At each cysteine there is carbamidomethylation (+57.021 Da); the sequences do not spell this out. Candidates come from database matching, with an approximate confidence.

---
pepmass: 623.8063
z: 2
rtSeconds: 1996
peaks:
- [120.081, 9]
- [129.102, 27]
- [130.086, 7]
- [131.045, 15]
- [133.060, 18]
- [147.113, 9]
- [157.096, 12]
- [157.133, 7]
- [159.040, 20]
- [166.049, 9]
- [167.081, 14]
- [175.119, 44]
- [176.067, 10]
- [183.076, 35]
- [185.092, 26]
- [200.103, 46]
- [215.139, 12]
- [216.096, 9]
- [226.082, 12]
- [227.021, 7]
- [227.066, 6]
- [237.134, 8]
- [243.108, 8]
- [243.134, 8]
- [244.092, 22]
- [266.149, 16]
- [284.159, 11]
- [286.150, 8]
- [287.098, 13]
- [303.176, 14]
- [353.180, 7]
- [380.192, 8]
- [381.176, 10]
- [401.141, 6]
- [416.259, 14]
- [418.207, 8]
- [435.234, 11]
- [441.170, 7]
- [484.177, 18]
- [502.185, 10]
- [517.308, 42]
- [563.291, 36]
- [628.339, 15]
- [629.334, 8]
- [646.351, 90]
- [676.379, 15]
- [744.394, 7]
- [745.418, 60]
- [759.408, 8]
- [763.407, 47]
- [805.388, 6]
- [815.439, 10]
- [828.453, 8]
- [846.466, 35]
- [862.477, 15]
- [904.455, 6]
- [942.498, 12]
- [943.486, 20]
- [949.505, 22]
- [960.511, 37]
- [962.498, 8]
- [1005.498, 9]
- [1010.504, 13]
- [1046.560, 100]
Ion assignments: 175.119 is y(1) +R, 303.176 is y(2) +Q, 416.259 is y(3) +L, 517.308 is y(4) +T, 646.351 is y(5) +E, 745.418 is y(6) +V, 846.466 is y(7) +T, 960.511 is y(8) +N, 159.040 is b(1) +[Carbamyl]-D, 287.098 is b(2) +Q, 401.141 is b(3) +N, 502.185 is b(4) +T, 286.150 is y(2)-NH3, 628.339 is y(5)-H2O, 828.453 is y(7)-H2O, 942.498 is y(8)-H2O, 943.486 is y(8)-NH3, 484.177 is b(4)-H2O, 131.045 is a(1), 215.139 is internal TL, 216.096 is internal NT, 243.108 is internal QN
Likeliest peptide: [Carbamyl]-DQNTVETLQR
Chance of being right: 0.90
Alternative assignments: none found
Mods: carbamylation on the N-terminus
Theoretical neutral mass: 1245.5949 Da
Explained intensity: 43%
Cleavages seen: 9 of 9
Source protein: Spectrin beta chain, non-erythrocytic 1 (SPTBN1, Q01082)
Taxon: Homo sapiens
Order taken from the database: none

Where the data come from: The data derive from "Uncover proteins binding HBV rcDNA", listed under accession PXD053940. The analysed material came from Homo sapiens. The sample: strain: HepG2-NTCP-K7; material: cell extract; time: 5 min; extract: streptavidin bead pull-down, urea elution. Enzyme used for proteolysis: trypsin. Acquisition: HCD on Orbitrap Exploris 480.